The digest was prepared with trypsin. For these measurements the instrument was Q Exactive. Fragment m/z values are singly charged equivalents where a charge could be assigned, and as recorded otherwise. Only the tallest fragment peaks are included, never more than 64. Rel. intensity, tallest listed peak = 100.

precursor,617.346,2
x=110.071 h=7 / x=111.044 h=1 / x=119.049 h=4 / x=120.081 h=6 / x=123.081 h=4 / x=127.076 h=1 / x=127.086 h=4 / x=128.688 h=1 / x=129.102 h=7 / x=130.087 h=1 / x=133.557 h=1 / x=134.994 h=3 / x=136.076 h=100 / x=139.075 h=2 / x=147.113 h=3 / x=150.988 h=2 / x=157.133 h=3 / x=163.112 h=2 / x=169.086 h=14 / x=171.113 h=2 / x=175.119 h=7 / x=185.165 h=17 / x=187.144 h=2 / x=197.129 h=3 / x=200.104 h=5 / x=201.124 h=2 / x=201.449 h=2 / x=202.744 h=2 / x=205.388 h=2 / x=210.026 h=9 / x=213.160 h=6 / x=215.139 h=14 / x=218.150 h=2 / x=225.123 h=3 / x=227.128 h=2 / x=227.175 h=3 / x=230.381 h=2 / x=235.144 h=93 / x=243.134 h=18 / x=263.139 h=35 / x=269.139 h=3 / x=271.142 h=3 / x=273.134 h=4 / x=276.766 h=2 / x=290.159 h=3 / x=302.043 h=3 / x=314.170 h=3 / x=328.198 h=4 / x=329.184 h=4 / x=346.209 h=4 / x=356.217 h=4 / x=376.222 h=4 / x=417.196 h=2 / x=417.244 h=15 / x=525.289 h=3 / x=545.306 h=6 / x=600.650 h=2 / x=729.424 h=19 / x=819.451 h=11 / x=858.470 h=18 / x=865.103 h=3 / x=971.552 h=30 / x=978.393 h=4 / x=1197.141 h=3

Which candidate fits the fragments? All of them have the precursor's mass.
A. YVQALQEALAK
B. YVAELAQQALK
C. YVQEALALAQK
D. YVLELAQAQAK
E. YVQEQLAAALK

YVLELAQAQAK, option D.

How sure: very strong
Matched peaks: y1-H2O+ 129.102, y1-NH3+ 130.087, imm(Y) 136.076, y1+ 147.113, internal-VL-CO 185.165, internal-AQ 200.104, y2-NH3+ 201.124, internal-VL 213.160, internal-LE-CO 215.139, y2+ 218.150, internal-LE-H2O 225.123, a2+ 235.144, internal-LE 243.134, b2+ 263.139, internal-AQA 271.142, internal-ELA 314.170, y3-H2O+ 328.198, y3-NH3+ 329.184, y3+ 346.209, internal-LEL 356.217, b3+ 376.222, y4+ 417.244, y5+ 545.306, y7+ 729.424, y8+ 858.470, y9+ 971.552